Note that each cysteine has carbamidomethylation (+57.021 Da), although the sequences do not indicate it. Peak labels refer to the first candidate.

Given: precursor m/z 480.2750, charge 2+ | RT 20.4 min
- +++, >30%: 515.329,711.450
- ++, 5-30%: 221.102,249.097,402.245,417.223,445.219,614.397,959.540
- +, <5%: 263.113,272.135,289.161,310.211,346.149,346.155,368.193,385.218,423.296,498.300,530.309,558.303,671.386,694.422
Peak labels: 221.102 [a2+]; 249.097 [b2+]; 272.135 [y2-NH3+]; 289.161 [y2+]; 310.211 [internal PVL]; 346.149 [b3+]; 385.218 [y3-NH3+]; 402.245 [y3+]; 417.223 [a4+]; 423.296 [internal PVLL]; 445.219 [b4+]; 498.300 [y4-NH3+]; 515.329 [y4+]; 530.309 [a5+]; 558.303 [b5+]; 614.397 [y5+]; 671.386 [b6+]; 694.422 [y6-NH3+]; 711.450 [y6+]; 959.540 [precursor+]
Candidate: (-18.01)-EHPVLLNR (confidence 0.75)

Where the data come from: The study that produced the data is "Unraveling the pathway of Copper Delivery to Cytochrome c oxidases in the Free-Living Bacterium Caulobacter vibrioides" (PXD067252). The sample under study is from Caulobacter vibrioides NA1000. Conditions of this sample: strain: NA1000; material: whole cells. Enzyme: trypsin. Mass spectrometer used: timsTOF Pro.